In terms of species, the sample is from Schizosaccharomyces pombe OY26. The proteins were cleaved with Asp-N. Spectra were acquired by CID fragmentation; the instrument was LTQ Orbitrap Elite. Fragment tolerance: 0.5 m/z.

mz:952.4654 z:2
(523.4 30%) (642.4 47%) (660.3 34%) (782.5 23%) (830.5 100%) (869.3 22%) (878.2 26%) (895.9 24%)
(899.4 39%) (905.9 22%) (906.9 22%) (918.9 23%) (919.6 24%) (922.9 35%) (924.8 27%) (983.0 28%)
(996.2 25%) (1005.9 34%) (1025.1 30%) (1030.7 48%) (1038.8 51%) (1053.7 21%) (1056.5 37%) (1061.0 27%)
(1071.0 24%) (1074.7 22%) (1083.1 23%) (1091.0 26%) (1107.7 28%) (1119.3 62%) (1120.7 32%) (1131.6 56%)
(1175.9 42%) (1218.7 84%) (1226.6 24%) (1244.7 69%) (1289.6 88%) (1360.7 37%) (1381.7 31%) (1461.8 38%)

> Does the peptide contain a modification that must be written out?
No, none.

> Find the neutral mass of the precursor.
1902.916 Da, where the mass equals 2 times (m/z − 1.00728).

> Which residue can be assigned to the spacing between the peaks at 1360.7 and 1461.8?
They sit 101.1 apart, and that matches threonine (T) (residue mass 101.0).

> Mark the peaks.
523.4: y4, 660.3: y5 +H, 830.5: y7 +GL, 1030.7: y9 +VT, 1131.6: y10 +T, 1218.7: y11 +S, 1289.6: y12 +A, 1360.7: y13 +A, 1461.8: y14 +T, 1074.7: b11, 1244.7: b13 +GL, 1381.7: b14 +H, 878.2: b17^2+ +PIY, 642.4: y5-H2O, 1226.6: b13-H2O

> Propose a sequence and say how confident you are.
DQAQTAASTVTGLHPIYM
Reliability: 0.98
Other contenders: none found

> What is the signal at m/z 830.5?
For m/z 830.5, the assignment is y7: the last 7 residues (GLHPIYM), charge 1+.